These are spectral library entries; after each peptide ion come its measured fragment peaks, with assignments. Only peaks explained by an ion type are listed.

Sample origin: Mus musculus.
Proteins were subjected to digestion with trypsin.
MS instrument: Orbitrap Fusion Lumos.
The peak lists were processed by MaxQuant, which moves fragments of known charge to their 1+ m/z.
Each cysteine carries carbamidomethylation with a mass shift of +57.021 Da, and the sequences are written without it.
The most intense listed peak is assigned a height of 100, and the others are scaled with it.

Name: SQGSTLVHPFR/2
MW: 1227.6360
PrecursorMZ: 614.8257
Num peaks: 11
175.119 14 y1
216.098 17 b2
273.120 7 b3
419.241 46 y3
556.298 50 y4
655.366 26 y5
768.451 19 y6
869.498 21 y7
956.528 19 y8
995.532 7 y9-H2O
1013.549 100 y9
Certainty: 0.99